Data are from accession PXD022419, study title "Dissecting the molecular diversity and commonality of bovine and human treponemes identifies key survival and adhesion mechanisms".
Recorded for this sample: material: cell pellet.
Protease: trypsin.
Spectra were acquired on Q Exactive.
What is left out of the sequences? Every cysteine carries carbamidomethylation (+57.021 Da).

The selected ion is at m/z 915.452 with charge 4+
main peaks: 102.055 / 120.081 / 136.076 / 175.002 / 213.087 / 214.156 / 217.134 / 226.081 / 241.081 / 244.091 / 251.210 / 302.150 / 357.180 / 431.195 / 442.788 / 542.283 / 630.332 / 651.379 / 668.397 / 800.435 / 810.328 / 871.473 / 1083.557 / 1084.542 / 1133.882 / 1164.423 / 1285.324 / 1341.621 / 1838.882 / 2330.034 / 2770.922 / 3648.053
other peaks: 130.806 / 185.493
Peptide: QIVVDLLNELPFGEYTDIEEEEPDAGLGNGGLGR (confidence 60%)
Measured neutral mass: 3657.779 Da
Peak assignments:
| m/z | ion |
|---|---|
| 630.332 | y7 |
| 800.435 | y9 +GL |
| 871.473 | y10 +A |
| 1083.557 | y12 +PD |
| 542.283 | y12(2+) |
| 668.397 | b6 |
| 214.156 | a2 |
| 213.087 | int(PD) |
| 226.081 | int(NE-18) |
| 244.091 | int(NE) |
| 302.150 | int(PFG) |
| 431.195 | int(PFGE) |
| 102.055 | imm(E) |
| 120.081 | imm(F) |
| 136.076 | imm(Y) |